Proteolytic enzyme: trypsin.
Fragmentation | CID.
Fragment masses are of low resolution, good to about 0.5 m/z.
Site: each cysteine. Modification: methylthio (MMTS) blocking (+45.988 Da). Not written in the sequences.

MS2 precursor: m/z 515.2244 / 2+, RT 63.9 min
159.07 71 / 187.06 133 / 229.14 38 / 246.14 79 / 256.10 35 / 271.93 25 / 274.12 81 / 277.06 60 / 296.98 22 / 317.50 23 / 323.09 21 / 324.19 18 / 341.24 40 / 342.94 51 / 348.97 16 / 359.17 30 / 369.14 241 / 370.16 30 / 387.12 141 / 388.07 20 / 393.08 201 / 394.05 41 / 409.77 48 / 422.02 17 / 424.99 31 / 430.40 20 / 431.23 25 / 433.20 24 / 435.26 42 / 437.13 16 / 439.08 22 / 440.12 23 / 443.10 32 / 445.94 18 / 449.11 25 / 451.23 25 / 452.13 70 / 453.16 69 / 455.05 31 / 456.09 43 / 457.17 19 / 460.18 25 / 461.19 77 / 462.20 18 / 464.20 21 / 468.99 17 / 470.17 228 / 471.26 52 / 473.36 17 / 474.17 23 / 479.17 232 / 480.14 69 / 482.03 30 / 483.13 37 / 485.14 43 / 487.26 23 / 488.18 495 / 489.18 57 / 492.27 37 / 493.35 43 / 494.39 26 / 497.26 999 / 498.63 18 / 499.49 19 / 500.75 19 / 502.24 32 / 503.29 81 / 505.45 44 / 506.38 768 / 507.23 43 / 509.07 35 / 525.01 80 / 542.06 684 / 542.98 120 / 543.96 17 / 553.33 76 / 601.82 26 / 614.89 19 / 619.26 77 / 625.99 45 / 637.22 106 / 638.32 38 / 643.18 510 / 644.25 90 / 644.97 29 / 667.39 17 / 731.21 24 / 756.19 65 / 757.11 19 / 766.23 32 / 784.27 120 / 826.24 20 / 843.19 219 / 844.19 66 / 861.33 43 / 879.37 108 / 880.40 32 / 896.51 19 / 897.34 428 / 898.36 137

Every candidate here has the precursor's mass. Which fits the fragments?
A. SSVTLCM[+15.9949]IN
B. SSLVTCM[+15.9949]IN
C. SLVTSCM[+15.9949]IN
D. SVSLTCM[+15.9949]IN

Choose D, SVSLTCM[+15.9949]IN.

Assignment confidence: 99%
Peaks accounted for: [(159.07, "a2+"), (187.06, "b2+"), (256.10, "b3-H2O+"), (274.12, "b3+"), (369.14, "b4-H2O+"), (370.16, "b4-H2O+ iso1"), (387.12, "b4+"), (388.07, "b4+ iso1"), (393.08, "y3+"), (394.05, "y3+ iso1"), (470.17, "b5-H2O+"), (471.26, "b5-H2O+ iso1"), (488.18, "b5+"), (489.18, "b5+ iso1"), (506.38, "prec-H2O++"), (542.06, "y4+"), (542.98, "y4+ iso1"), (619.26, "b6-H2O+"), (637.22, "b6+"), (638.32, "b6+ iso1"), (643.18, "y5+"), (644.25, "y5+ iso1"), (766.23, "b7-H2O+"), (784.27, "b7+"), (826.24, "y7-NH3+"), (843.19, "y7+"), (844.19, "y7+ iso1"), (879.37, "b8-H2O+"), (880.40, "b8-H2O+ iso1"), (897.34, "b8+"), (898.36, "b8+ iso1")]